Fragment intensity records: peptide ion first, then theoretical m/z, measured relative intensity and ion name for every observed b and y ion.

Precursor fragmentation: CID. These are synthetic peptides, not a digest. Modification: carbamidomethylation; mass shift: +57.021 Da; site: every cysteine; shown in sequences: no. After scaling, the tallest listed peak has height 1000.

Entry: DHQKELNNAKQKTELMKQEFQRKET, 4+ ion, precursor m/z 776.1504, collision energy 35
[253.093,192] = b2+
[381.152,115] = b3+
[509.247,38] = b4+
[533.304,154] = y4+
[589.799,77] = b10++
[597.317,115] = y9++
[636.991,115] = b16+++
[642.003,38] = y15+++
[653.829,115] = b11++
[661.363,154] = y5+
[662.838,77] = y10++
[679.690,115] = b17+++
[684.702,115] = y16+++
[717.876,231] = b12++
[719.380,231] = y11++
[722.376,154] = b18+++
[746.395,769] = y18+++
[751.373,192] = b6+
[765.390,77] = b19+++
[784.409,77] = y19+++
[808.431,231] = y6+
[814.413,77] = b20+++
[822.104,308] = y20+++
[832.921,77] = b14++
[834.425,423] = y13++
[857.099,38] = b21+++
[865.118,192] = y21+++
[865.416,539] = b7+
[889.463,115] = b15++
[898.472,461] = y14++
[907.817,923] = y22+++
[909.133,731] = b22+++
[937.474,269] = y7+
[950.503,1000] = y23+++
[951.831,346] = b23+++
[954.983,346] = b16++
[962.501,577] = y15++
[979.459,38] = b8+
[1019.031,77] = b17++
[1026.549,308] = y16++
[1050.496,77] = b9+
[1065.532,231] = y8+
[1193.627,38] = y9+

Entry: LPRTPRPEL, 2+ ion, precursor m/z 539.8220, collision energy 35
[261.145,10] = y2+
[358.197,90] = y3+
[361.227,100] = b6++
[367.245,30] = b3+
[409.753,40] = b7++
[434.754,50] = y7++
[468.293,40] = b4+
[474.275,370] = b8++
[483.280,1000] = y8++
[611.351,60] = y5+
[712.399,90] = y6+
[721.447,20] = b6+
[818.500,10] = b7+

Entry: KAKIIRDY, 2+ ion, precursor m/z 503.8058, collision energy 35
[182.081,375] = y1+
[328.234,125] = b3+
[355.755,375] = b6++
[404.240,625] = y6++
[413.269,1000] = b7++
[439.758,250] = y7++
[566.293,500] = y4+
[679.377,625] = y5+
[807.472,625] = y6+
[825.531,250] = b7+
[878.509,500] = y7+

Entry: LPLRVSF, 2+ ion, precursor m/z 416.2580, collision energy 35
[166.086,180] = y1+
[211.144,60] = b2+
[240.668,10] = b4++
[253.118,80] = y2+
[254.648,20] = y4++
[324.228,40] = b3+
[333.719,170] = b6++
[352.187,20] = y3+
[359.716,1000] = y6++
[480.329,30] = b4+
[508.288,30] = y4+
[579.398,60] = b5+
[621.372,240] = y5+
[666.430,170] = b6+
[718.425,200] = y6+

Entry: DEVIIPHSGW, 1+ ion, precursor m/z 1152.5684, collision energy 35
[344.145,10] = b3+
[457.229,30] = b4+
[486.210,40] = y4+
[570.313,30] = b5+
[583.262,1000] = y5+
[667.366,10] = b6+
[696.346,80] = y6+
[804.425,50] = b7+
[809.430,50] = y7+
[891.457,130] = b8+
[908.499,60] = y8+
[948.479,120] = b9+
[1037.542,70] = y9+